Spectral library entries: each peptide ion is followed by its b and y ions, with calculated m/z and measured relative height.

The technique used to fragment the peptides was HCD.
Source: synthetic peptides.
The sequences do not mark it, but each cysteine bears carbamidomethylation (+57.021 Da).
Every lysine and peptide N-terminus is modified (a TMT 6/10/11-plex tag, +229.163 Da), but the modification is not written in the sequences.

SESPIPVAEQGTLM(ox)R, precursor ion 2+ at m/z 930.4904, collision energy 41
- 175.119	45 [y1]
- 317.202	49 [b1]
- 446.245	88 [b2]
- 533.277	79 [b3]
- 630.330	19 [b4]
- 743.414	100 [b5]
- 840.466	6 [b6]
- 939.535	21 [b7]
- 1010.572	12 [b8]
- 1139.615	8 [b9]
- 1267.673	2 [b10]
- 1324.695	1 [b11]
- 1425.742	1 [b12]

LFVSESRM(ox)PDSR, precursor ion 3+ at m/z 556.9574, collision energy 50
- 175.119	28 [y1]
- 237.619	1 [y4++]
- 262.151	100 [y2]
- 343.254	39 [b1]
- 377.178	3 [y3]
- 474.231	8 [y4]
- 490.323	39 [b2]
- 524.803	1 [b7++]
- 589.391	14 [b3]
- 676.423	9 [b4]
- 805.466	7 [b5]
- 892.498	3 [b6]

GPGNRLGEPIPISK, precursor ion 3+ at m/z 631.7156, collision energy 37
- 287.192	11 [b1]
- 337.226	25 [y4++]
- 356.209	11 [b5++]
- 376.276	13 [y1]
- 412.751	2 [b6++]
- 441.266	7 [b3]
- 463.308	46 [y2]
- 505.783	68 [b8++]
- 554.309	31 [b9++]
- 555.309	6 [b4]
- 576.392	14 [y3]
- 610.851	33 [b10++]
- 659.377	8 [b11++]
- 669.919	1 [y10++]
- 673.445	100 [y4]
- 715.919	6 [b12++]
- 759.435	3 [b13++]
- 786.529	3 [y5]
- 803.978	7 [y13++]
- 883.581	18 [y6]
- 1010.558	5 [b8]
- 1069.646	1 [y8]
- 1220.695	6 [b10]

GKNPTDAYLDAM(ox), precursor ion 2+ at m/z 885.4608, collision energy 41
- 166.053	18 [y1]
- 237.090	8 [y2]
- 287.192	2 [b1]
- 352.117	1 [y3]
- 536.314	100 [b6++]
- 571.832	31 [b7++]
- 644.450	4 [b2]
- 653.364	10 [b8++]
- 709.906	2 [b9++]
- 758.492	8 [b3]
- 767.419	7 [b10++]
- 1071.620	9 [b6]
- 1142.657	3 [b7]

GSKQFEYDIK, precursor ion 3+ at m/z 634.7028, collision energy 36
- 287.192	5 [b1]
- 366.244	10 [b3++]
- 374.224	4 [b2]
- 376.276	38 [y1]
- 430.274	22 [b4++]
- 489.360	74 [y2]
- 503.808	18 [b5++]
- 568.329	51 [b6++]
- 604.387	18 [y3]
- 649.861	11 [b7++]
- 707.374	100 [b8++]
- 731.482	2 [b3]
- 763.916	11 [b9++]
- 764.942	5 [y8++]
- 767.450	25 [y4]
- 808.458	5 [y9++]
- 859.540	4 [b4]
- 896.493	11 [y5]
- 1006.609	2 [b5]
- 1043.561	9 [y6]
- 1135.651	4 [b6]
- 1171.620	3 [y7]
- 1298.714	1 [b7]
- 1413.741	7 [b8]
- 1526.826	1 [b9]

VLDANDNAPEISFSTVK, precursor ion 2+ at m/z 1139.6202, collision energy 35
- 329.239	52 [b1]
- 376.276	85 [y1]
- 442.323	27 [b2]
- 475.344	25 [y2]
- 557.350	100 [b3]
- 576.392	25 [y3]
- 628.387	28 [b4]
- 663.424	32 [y4]
- 742.430	20 [b5]
- 810.492	22 [y5]
- 857.457	60 [b6]
- 897.524	42 [y6]
- 971.500	53 [b7]
- 1010.608	17 [y7]
- 1042.537	68 [b8]
- 1236.704	76 [y9]
- 1268.632	19 [b10]
- 1307.741	16 [y10]
- 1381.716	12 [b11]
- 1421.784	23 [y11]
- 1468.748	6 [b12]
- 1536.811	5 [y12]
- 1615.817	4 [b13]
- 1650.854	9 [y13]
- 1721.891	13 [y14]
- 1836.918	5 [y15]

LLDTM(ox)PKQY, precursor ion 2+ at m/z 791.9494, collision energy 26
- 343.254	38 [b1]
- 456.338	27 [b2]
- 571.365	100 [b3]
- 637.383	19 [b7++]
- 667.398	3 [y3]
- 672.413	16 [b4]
- 701.412	52 [b8++]
- 764.450	70 [y4]
- 819.448	33 [b5]
- 911.486	6 [y5]
- 1012.534	53 [y6]
- 1127.560	20 [y7]
- 1240.645	22 [y8]

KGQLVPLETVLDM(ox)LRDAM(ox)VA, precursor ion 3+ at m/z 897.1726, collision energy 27
- 443.300	14 [b4++]
- 492.834	100 [b5++]
- 597.902	7 [b7++]
- 662.424	29 [b8++]
- 712.948	21 [b9++]
- 762.482	36 [b10++]
- 819.024	21 [b11++]
- 853.429	14 [y15++]
- 984.661	29 [b5]
- 1053.470	14 [y9]
- 1166.554	14 [y10]
- 1251.197	7 [b18++]
- 1705.850	7 [y15]

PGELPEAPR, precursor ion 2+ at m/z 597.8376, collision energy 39
- 175.119	45 [y1]
- 272.172	29 [y2]
- 327.223	1 [b1]
- 343.209	100 [y3]
- 384.244	10 [b2]
- 472.251	3 [y4]
- 513.287	81 [b3]
- 569.304	37 [y5]
- 626.371	87 [b4]
- 682.388	40 [y6]
- 723.424	5 [b5]
- 811.431	4 [y7]
- 852.466	55 [b6]
- 868.452	12 [y8]
- 923.504	25 [b7]

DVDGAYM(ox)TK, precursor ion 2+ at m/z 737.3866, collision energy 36
- 345.197	48 [b1]
- 376.276	40 [y1]
- 444.266	20 [b2]
- 477.323	21 [y2]
- 559.292	100 [b3]
- 616.314	14 [b4]
- 624.359	5 [y3]
- 687.351	40 [b5]
- 787.422	5 [y4]
- 850.414	27 [b6]
- 858.459	1 [y5]
- 915.481	16 [y6]
- 997.450	5 [b7]
- 1030.508	6 [y7]
- 1098.497	2 [b8]
- 1129.576	6 [y8]

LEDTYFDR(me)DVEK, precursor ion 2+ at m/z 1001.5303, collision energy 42
- 343.254	45 [b1]
- 376.276	57 [y1]
- 472.297	34 [b2]
- 505.318	32 [y2]
- 587.324	100 [b3]
- 604.387	44 [y3]
- 688.371	32 [b4]
- 699.841	11 [b9++]
- 708.372	16 [y9++]
- 719.414	22 [y4]
- 851.435	22 [b5]
- 889.530	21 [y5]
- 998.503	9 [b6]
- 1113.530	30 [b7]
- 1283.647	6 [b8]
- 1415.737	14 [y9]